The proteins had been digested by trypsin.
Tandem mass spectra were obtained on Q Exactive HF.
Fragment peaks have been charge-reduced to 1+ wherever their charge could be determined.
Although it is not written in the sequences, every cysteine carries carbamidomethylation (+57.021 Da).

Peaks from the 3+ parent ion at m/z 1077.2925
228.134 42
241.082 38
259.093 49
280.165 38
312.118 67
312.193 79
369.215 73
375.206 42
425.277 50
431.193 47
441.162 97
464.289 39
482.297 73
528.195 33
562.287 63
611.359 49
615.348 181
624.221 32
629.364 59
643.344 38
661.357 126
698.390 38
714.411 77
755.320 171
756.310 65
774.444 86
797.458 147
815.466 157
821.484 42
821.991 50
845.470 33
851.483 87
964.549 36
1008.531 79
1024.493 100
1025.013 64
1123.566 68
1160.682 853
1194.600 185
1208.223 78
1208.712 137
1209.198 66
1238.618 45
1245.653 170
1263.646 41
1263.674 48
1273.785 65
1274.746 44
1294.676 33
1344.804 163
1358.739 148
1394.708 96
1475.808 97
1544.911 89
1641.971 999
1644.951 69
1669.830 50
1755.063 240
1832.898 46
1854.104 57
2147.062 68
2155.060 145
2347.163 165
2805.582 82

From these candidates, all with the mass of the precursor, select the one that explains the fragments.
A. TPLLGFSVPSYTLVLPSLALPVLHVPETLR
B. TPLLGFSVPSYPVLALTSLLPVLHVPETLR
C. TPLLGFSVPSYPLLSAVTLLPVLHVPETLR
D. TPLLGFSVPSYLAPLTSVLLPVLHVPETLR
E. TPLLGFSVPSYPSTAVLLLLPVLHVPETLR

Answer: A

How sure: 0.99
Peak annotations:
y_5	615.348
y_6 +V	714.411
y_7 +H	851.483
y_8 +L	964.549
y_10 +PV	1160.682
y_11 +L	1273.785
y_12 +A	1344.804
y_14 +SL	1544.911
y_15 +P	1641.971
y_15++	821.484
y_16 +L	1755.063
y_17 +V	1854.104
y_22++	1208.223
y_26	2805.582
b_3 +TPL	312.193
b_4 +L	425.277
b_5 +G	482.297
b_6 +F	629.364
b_8 +SV	815.466
b_12	1263.674
b_14 +LV	1475.808
b_5-H2O	464.289
b_6-H2O	611.359
b_7-H2O	698.390
b_8-H2O	797.458
b_12-H2O	1245.653
b_13-H2O	1358.739
PSLA internal	369.215
PSYTL internal	562.287
PSYTLV internal	661.357
y_15++ isotope	821.991